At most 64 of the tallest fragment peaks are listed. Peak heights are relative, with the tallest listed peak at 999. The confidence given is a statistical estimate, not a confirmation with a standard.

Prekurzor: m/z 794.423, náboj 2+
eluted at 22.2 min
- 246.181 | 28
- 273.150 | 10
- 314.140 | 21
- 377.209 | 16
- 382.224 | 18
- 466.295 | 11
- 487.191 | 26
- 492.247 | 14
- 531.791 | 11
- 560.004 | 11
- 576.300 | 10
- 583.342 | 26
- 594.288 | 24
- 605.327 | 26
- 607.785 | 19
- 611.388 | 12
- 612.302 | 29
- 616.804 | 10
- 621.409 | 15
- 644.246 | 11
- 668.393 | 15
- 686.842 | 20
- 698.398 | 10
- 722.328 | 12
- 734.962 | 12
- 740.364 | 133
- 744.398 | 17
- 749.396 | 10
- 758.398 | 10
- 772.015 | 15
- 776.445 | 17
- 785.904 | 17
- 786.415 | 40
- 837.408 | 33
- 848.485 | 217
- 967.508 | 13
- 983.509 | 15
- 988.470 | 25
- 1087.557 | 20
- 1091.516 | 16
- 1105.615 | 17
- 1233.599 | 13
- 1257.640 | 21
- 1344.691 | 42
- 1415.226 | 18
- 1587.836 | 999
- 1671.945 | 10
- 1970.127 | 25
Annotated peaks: b3 314.14 | internal PPAPE 492.25 | y5 583.34 | b6-H2O 594.29 | b6 612.30 | b7 740.36 | parent-NH3++ 785.90 | b8 837.41 | y8 848.49 | b10-NH3 988.47 | y10-NH3 1087.56 | b13 1344.69 | parent 1587.84
Possible peptides:
* TPDVAQQPPAPEIPK (prob. 90%)
Modifications: none
Elemental formula: C71H114N18O23
Calculated mass: 1586.8304 Da
Order not fixed by the main ion series: T1-D3, V4-Q6, P9-A10, P11-I13, P14-K15

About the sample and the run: Sample: Phytophthora nicotianae. Sample details: material: zoospore flagella membrane fraction; time: zoospore stage; medium: V8 liquid medium, then 2% water agar for 7 days, zoospores released in water; extract: membrane-enriched (Mem-PER), SDS-PAGE gel band in-gel tryptic digest. Digestion was done with trypsin. Note that the instrument was timsTOF Pro.